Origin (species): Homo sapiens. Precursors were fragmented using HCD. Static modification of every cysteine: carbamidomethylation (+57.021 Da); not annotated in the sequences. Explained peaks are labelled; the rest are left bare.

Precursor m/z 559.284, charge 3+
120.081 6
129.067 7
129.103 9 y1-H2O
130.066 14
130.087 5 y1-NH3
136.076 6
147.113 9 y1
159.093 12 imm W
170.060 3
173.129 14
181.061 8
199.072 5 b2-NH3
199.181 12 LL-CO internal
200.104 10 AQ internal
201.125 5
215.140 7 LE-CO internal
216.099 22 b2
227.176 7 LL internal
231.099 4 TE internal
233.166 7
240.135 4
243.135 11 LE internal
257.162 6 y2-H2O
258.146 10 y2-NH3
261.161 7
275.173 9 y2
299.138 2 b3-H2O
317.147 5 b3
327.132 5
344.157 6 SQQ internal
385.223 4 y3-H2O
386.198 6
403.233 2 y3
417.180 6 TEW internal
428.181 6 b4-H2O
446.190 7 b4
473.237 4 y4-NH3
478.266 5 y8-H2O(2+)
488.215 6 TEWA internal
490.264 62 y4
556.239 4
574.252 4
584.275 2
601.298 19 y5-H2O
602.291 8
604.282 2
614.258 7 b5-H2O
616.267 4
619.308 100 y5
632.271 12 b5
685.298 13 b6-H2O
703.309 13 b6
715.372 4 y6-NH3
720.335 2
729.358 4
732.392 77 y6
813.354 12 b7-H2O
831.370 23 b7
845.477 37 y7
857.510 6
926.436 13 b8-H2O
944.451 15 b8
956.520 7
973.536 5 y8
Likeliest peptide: SQTEWAQLLESQQK (confidence 0.99)
Modifications: none
Elemental formula: C72H114N20O26
Monoisotopic mass: 1674.8213 Da
Bonds covered: 12 of 13
Species: Homo sapiens
Order taken from the database: S1-Q2